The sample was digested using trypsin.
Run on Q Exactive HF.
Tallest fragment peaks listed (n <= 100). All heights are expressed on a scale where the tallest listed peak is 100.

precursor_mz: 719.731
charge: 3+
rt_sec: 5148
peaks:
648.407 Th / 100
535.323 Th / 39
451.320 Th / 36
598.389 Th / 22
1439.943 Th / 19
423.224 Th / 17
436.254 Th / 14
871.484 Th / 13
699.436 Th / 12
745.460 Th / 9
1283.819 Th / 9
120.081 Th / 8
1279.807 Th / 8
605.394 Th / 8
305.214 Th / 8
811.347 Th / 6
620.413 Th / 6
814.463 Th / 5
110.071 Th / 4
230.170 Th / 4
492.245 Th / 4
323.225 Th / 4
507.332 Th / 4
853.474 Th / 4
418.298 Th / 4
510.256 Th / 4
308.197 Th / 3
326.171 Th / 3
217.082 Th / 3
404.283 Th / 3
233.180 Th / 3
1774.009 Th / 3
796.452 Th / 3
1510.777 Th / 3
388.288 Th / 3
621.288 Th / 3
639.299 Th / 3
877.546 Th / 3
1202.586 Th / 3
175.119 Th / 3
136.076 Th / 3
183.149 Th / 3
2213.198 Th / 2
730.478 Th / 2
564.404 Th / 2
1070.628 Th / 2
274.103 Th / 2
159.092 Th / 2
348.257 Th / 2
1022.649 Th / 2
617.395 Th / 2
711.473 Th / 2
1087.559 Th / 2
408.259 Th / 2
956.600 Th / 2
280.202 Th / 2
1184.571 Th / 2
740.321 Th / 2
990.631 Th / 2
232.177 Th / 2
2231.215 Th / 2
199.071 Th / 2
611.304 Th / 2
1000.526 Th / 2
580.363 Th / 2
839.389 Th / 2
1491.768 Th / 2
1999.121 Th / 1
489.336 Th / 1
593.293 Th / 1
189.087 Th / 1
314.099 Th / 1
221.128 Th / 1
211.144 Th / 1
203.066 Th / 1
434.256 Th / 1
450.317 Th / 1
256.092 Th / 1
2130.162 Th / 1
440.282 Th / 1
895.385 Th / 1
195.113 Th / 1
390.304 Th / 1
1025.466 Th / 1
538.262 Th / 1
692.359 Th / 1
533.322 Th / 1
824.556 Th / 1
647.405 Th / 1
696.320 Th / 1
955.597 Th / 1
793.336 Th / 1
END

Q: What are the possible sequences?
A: [+304.2071]-MVLPPIDSEGDTFK[+304.2071]
Assignment confidence: confident, 99%
Alternatives: n/a

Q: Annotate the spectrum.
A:
  648.407 b_3
  535.323 b_2
  451.320 y_1
  598.389 y_2
  423.224 int PPID
  436.254 b_1
  871.484 y_5
  699.436 y_3
  745.460 b_4
  120.081 immonium F
  305.214 intact tag
  620.413 a_3
  814.463 y_4
  507.332 a_2
  853.474 y_5-H2O
  510.256 int PPIDS
  308.197 int LPP
  326.171 int PID
  217.082 int SE
  796.452 y_4-H2O
  639.299 int PPIDSE
  1202.586 y_8
  183.149 int LP-CO
  1070.628 b_7
  274.103 int SEG
  1087.559 y_7
  408.259 a_1
  1184.571 y_8-H2O
  199.071 int SE-H2O
  1000.526 y_6
  1491.768 y_11-H2O
  189.087 int SE-CO
  211.144 int LP
  203.066 int DS
  256.092 int SEG-H2O
  195.113 int PP
  955.597 b_6

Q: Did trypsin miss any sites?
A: It has none.

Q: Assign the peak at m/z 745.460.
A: That's b_4 at m/z 745.460, in other words the first 4 residues (MVLP), charge 1+.

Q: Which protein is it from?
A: MAP/microtubule affinity-regulating kinase 3 (Mark3, Q8VHF0), residues 567 to 580.